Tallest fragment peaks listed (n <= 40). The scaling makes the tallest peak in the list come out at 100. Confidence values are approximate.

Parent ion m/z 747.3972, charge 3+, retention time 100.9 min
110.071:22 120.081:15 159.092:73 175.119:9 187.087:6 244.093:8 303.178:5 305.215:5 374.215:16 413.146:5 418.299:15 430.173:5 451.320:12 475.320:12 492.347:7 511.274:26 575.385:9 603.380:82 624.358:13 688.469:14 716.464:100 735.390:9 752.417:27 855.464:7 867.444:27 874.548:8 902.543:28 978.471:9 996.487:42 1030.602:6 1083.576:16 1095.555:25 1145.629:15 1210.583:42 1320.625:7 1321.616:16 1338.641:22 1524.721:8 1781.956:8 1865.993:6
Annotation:
y1+: 175.119
y2+: 303.178
y3+: 374.215
y4+: 511.274
y5+: 624.358
y6+: 752.417
y7+: 867.444
y8+: 996.487
y9+: 1095.555
y10+: 1210.583
y11+: 1338.641
y12+: 1524.721
b1+: 418.299
b2+: 475.320
b3+: 603.380
b4+: 716.464
b5+: 902.543
b6+: 1030.602
b7+: 1145.629
y6-NH3+: 735.390
y8-H2O+: 978.471
y11-H2O+: 1320.625
y11-NH3+: 1321.616
a3+: 575.385
a4+: 688.469
a5+: 874.548
int. QD: 244.093
int. WQD: 430.173
immonium H: 110.071
immonium W: 159.092
cleaved tag: 305.215
Peptide call: (tmtpro)-LGQLWQDVEDQLHAQR, 99%
Mods: a TMTpro tag on the N-terminus
Monoisotopic mass: 2239.1670 Da
Explained intensity: 90%
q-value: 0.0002
Taxon: Rattus norvegicus
Order taken from the database: none

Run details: This sample is of Rattus norvegicus origin. Recorded for this sample: material: hippocampus; time: young adult (8 weeks old at start); tmt mix: ethanol gavage and water gavage rats; fraction: 5. The digesting enzyme was trypsin. MS/MS acquired on Q Exactive HF.